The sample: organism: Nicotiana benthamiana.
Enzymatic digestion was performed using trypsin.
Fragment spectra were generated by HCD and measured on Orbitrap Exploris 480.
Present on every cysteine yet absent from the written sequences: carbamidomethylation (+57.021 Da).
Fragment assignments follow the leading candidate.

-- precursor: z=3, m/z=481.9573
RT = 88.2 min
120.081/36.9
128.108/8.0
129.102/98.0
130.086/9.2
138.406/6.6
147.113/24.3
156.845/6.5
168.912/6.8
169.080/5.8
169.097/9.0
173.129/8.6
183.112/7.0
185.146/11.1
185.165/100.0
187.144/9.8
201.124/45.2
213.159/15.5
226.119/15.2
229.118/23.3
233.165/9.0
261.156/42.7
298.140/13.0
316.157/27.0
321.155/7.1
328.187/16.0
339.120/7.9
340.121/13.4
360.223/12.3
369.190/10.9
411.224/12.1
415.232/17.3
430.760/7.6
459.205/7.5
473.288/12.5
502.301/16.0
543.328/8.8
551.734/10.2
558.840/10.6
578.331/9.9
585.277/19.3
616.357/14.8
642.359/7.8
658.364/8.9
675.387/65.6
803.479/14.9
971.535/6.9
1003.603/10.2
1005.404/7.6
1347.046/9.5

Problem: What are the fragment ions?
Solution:
  120.081 immonium F
  129.102 y1-H2O
  130.086 y1-NH3
  147.113 y1
  169.097 PA internal
  173.129 LS-CO internal
  183.112 LS-H2O internal
  185.165 a2
  201.124 LS internal
  213.159 b2
  229.118 DL internal
  261.156 y2
  328.187 b3
  360.223 y3
  415.232 PAFV internal
  502.301 y9²⁺
  558.840 y10²⁺
  578.331 y5
  616.357 y11²⁺
  675.387 y6
  803.479 y7
  1003.603 y9

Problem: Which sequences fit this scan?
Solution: LVDLSLKPAFVNK (confidence 0.99)

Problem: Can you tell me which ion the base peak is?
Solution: Peak m/z 185.165 -> a2: the first 2 residues (LV), charge 1+, minus CO.